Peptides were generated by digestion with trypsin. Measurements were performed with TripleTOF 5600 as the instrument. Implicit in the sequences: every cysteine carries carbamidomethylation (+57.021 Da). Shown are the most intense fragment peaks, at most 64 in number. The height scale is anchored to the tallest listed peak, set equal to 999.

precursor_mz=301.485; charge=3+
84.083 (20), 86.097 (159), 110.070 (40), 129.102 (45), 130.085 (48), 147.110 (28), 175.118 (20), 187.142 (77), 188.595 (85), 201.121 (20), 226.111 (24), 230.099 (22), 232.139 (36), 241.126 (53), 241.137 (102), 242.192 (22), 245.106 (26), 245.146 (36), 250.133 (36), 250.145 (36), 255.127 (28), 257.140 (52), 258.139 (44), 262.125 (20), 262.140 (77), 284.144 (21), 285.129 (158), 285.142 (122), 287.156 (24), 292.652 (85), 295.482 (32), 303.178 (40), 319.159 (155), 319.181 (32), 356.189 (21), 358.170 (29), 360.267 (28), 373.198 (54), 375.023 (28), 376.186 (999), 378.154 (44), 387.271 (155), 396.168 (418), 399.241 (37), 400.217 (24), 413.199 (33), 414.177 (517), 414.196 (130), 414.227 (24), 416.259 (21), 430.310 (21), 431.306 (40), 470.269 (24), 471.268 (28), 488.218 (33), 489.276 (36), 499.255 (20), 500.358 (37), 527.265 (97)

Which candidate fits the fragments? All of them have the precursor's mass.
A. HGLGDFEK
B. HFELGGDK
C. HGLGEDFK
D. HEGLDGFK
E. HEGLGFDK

B

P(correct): 0.99
Labelled peaks: imm(L/I) = 86.10, imm(H) = 110.07, y1-H2O = 129.10, y1-NH3 = 130.09, y1 = 147.11, y4 2+ = 188.60, b4-H2O 2+ = 255.13, a2 = 257.14, y2 = 262.14, b2 = 285.13, precursor-H2O 3+ = 295.48, y3 = 319.16, y4-H2O = 358.17, y4 = 376.19, b3-H2O = 396.17, b3 = 414.18, y5 = 489.28, b4 = 527.27